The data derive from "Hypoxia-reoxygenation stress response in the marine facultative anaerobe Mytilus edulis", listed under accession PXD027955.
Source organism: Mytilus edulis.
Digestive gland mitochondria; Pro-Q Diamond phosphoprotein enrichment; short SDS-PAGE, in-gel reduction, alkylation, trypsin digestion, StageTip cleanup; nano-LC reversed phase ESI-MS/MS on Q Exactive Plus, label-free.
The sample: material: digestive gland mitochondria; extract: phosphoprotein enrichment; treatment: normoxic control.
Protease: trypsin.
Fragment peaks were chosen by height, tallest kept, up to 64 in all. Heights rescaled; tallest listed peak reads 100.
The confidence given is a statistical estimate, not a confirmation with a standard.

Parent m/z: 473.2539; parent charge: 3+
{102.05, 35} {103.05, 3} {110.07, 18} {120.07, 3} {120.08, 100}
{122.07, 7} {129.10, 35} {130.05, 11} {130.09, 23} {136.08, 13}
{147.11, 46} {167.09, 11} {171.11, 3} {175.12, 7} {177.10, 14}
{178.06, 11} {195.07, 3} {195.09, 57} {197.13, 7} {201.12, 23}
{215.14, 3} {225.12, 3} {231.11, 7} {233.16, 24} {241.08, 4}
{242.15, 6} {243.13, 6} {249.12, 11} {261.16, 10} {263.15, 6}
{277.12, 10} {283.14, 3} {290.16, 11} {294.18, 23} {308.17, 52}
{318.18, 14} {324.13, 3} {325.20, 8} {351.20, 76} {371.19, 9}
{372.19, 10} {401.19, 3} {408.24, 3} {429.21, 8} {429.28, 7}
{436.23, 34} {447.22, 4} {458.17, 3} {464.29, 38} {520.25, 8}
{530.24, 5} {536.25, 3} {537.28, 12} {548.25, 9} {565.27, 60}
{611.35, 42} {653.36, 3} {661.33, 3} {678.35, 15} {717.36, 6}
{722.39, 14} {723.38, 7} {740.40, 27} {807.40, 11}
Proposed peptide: GHLQELEFIGFK (99%)
Chemical formula: C67H100N16O18 | Backbone bonds with an ion: 10 of 11 | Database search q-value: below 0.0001 | Protein match: Uncharacterized protein (MEDL_47423, A0A8S3TU63) | Residues: 252-263 | Taxon: Mytilus edulis | Neutral mass: 1416.740 Da | Residues the ladder does not order: G1-H2
What each peak is:
m/z 102.05: imm E
m/z 110.07: imm H
m/z 120.08: imm F
m/z 129.10: y1-H2O+
m/z 130.09: y1-NH3+
m/z 147.11: y1+
m/z 167.09: a2+
m/z 171.11: internal IG
m/z 195.09: b2+
m/z 215.14: internal EL-CO
m/z 225.12: internal EL-H2O
m/z 233.16: internal FI-CO
m/z 242.15: internal LQ
m/z 243.13: internal EL
m/z 249.12: internal EF-CO
m/z 261.16: internal FI
m/z 277.12: internal EF
m/z 283.14: b5++
m/z 290.16: b3-H2O+
m/z 294.18: y2+
m/z 308.17: b3+
m/z 318.18: internal FIG
m/z 351.20: y3+
m/z 371.19: internal LQE
m/z 408.24: a4+
m/z 436.23: b4+
m/z 464.29: y4+
m/z 537.28: a5+
m/z 548.25: b5-NH3+
m/z 565.27: b5+
m/z 611.35: y5+
m/z 661.33: b6-NH3+
m/z 678.35: b6+
m/z 722.39: y6-H2O+
m/z 740.40: y6+
m/z 807.40: b7+